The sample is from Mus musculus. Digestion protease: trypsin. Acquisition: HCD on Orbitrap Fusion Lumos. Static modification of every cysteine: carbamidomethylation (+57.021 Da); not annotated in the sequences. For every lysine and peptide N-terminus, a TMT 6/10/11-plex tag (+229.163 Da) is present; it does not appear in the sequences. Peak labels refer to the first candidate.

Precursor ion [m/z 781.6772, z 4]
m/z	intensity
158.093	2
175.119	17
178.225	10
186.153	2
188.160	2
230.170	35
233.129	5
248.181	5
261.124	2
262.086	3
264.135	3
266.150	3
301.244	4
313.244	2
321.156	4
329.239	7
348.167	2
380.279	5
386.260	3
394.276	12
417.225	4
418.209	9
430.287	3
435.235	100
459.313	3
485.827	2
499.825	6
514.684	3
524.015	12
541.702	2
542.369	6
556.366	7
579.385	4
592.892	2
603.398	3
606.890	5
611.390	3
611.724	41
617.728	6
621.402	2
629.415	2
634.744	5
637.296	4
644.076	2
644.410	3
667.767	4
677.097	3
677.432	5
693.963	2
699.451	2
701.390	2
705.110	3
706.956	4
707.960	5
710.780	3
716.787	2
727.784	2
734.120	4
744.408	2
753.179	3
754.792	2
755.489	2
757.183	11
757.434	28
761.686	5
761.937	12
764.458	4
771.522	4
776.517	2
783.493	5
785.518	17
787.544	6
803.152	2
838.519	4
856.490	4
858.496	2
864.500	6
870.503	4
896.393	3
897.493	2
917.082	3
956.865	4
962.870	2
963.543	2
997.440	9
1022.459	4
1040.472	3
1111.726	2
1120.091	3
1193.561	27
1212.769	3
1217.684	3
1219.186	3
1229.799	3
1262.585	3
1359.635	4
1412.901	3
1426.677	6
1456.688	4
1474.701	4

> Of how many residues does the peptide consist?
The peptide has 21 residues.

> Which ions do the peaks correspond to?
{"y3": 435.235, "cleaved tag": 230.170, "prec-H3PO4⁴⁺ 13C": 757.434, "y10": 1193.561, "y1": 175.119, "b8²⁺": 785.518, "b3²⁺": 394.276, "b8³⁺": 524.015, "prec-H3PO4⁴⁺": 757.183, "y3-NH3": 418.209, "y8": 997.440, "b6²⁺": 556.366, "b1": 329.239, "b5²⁺": 499.825, "b3": 787.544, "internal-PY-CO": 233.129, "internal-PNLTK": 783.493, "b7²⁺": 606.890, "y13-H3PO4": 1456.688, "a1": 301.244, "y12-H3PO4": 1359.635, "y3-H2O": 417.225, "y2-NH3": 321.156, "y5": 637.296, "b2": 430.287, "y7": 896.393, "y18-H3PO4²⁺": 1120.091, "b7": 1212.769, "y11-H3PO4": 1262.585, "internal-TK": 459.313, "internal-TC": 262.086, "b11-H3PO4²⁺": 917.082, "y1-NH3": 158.093, "internal-PY": 261.124, "b8-H2O²⁺": 776.517, "b6": 1111.726}

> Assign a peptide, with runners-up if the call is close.
1. VTKPNLTKPPS(ph)PVTCVSDPYR (99%)

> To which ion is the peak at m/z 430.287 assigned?
m/z 430.287 is identified as b2, representing the first 2 residues (VT), charge 1+.

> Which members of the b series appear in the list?
b1, b2, b3, b5, b6, b7 and b8.